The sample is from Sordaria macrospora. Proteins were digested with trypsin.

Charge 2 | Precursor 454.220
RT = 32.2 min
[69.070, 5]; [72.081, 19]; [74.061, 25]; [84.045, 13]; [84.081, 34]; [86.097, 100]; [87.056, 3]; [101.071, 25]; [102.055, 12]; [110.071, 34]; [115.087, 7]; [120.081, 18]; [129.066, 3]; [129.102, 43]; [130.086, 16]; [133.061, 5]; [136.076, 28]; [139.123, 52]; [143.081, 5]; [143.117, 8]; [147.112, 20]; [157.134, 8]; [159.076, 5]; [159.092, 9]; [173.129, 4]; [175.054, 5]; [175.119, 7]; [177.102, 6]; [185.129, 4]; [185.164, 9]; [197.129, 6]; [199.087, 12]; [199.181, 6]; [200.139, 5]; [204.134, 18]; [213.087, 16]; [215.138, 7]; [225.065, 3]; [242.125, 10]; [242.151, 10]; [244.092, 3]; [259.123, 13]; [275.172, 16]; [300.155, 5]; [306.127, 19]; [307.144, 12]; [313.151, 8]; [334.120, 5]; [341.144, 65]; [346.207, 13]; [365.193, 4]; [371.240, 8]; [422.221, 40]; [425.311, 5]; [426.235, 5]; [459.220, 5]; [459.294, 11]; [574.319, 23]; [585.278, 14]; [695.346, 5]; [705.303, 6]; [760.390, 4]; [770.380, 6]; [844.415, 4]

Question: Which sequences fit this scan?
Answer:
1) M(ox)WDLAAGK (99%)

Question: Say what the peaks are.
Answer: 147.112 [y_1], 204.134 [y_2], 275.172 [y_3], 346.207 [y_4], 459.294 [y_5], 574.319 [y_6], 760.390 [y_7], 334.120 [b_2], 129.102 [y_1-H2O], 130.086 [y_1-NH3], 306.127 [a_2], 422.221 [parent-CH4SO++], 300.155 [internal DLA], 84.081 [imm K-NH3], 86.097 [imm L/I], 159.092 [imm W]

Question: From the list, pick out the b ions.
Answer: b2.

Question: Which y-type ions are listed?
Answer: y1, y2, y3, y4, y5, y6 and y7.